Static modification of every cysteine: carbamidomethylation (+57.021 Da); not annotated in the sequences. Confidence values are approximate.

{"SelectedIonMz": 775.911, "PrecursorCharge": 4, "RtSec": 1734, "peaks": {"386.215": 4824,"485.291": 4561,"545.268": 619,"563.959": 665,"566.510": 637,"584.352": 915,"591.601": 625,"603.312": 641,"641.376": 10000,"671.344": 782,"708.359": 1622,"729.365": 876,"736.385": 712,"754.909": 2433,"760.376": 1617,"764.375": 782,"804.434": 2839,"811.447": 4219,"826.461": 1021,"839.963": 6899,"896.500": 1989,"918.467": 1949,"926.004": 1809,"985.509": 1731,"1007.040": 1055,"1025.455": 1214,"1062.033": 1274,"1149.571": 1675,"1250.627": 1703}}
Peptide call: AVPKELSSTTPNRSPLIGYGNNYGVVPNR, strong, 90%
Molecular formula: C136H218N40O43; Calculated mass: 3099.6101 Da; Cleavages seen: 9 of 28; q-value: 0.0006; Residues whose order the peaks leave open: A1-L16, G18-Y19, G20-N21, P27-R29
Annotation: 386.215 = y3, 485.291 = y4, 584.352 = y5, 641.376 = y6, 804.434 = y7, 918.467 = y8, 545.268 = y10++, 839.963 = b16++, 896.500 = b17++, 1250.627 = b24-NH3++

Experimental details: The analysed material came from Arabidopsis thaliana. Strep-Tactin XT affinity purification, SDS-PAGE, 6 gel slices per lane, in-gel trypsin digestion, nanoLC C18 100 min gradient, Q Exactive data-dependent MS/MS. The peptides come from proteins digested with trypsin. Run on Q Exactive.